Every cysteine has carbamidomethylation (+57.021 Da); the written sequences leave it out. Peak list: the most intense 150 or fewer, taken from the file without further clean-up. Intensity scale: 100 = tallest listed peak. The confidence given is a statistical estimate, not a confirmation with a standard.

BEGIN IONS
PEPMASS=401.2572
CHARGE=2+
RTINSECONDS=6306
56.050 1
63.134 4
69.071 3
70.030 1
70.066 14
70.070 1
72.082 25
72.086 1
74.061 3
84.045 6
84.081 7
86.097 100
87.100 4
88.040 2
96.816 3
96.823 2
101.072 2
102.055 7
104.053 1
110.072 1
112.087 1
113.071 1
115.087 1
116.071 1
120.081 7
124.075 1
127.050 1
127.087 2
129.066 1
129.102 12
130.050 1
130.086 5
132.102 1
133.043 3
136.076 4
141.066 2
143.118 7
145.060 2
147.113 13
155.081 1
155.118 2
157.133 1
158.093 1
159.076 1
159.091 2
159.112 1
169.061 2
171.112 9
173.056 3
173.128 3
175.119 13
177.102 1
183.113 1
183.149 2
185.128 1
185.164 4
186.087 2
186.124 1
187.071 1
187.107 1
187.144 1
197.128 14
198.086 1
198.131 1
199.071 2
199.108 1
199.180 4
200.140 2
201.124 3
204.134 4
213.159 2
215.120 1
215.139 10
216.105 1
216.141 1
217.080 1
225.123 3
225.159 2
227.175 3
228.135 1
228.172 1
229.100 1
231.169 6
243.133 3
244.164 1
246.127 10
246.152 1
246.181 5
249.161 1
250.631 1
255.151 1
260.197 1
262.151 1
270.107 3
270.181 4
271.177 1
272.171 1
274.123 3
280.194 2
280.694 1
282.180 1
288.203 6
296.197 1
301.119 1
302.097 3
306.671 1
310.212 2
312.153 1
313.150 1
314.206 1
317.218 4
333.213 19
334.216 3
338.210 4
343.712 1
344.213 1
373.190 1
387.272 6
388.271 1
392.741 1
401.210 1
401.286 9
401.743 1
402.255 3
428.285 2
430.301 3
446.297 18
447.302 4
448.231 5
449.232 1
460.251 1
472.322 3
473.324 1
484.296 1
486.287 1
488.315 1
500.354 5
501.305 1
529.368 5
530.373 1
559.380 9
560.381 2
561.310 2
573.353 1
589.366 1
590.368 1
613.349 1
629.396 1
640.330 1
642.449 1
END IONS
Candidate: ELILSVK
ID confidence: 95%
Molecular formula: C37H68N8O11; Calculated mass: 800.5008 Da; Precursor mass error: -1.1 ppm; Explained intensity: 52%; Residues whose order the peaks leave open: E1-L2
Peak annotations: immonium V 72.082 | immonium E-H2O 84.045 | immonium K-NH3 84.081 | immonium L/I 86.097 | immonium L/I M+1 87.100 | a1 102.055 | y1-H2O 129.102 | y1-NH3 130.086 | y1 147.113 | internal SV-CO 159.112 | internal LS-CO 173.128 | internal LS-H2O 183.113 | internal SV 187.107 | internal LI-CO 199.180 | internal LS 201.124 | a2 215.139 | a2 M+1 216.141 | b2-H2O 225.123 | internal LI 227.175 | y2-H2O 228.172 | b2 243.133 | y2 246.181 | y5++ 280.194 | y5++ M+1 280.694 | internal ILS-H2O 296.197 | internal ILS 314.206 | y3 333.213 | y3 M+1 334.216 | b3-H2O 338.210 | prec-NH3++ 392.741 | y4-H2O 428.285 | y4 446.297 | y4 M+1 447.302 | y5 559.380 | y5 M+1 560.381

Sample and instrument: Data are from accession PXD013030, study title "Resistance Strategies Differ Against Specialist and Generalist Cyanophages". Proteins extracted in 2% SDC with sonication, reduced, alkylated and digested twice with trypsin, desalted on C18 tips; label-free reverse-phase nanoLC (180 min gradient) on a Q Exactive Plus, positive mode, top-10 HCD. Conditions of this sample: organism: Synechococcus; treatment: cyanophage infection. Enzyme used for proteolysis: trypsin. Precursors were fragmented using HCD.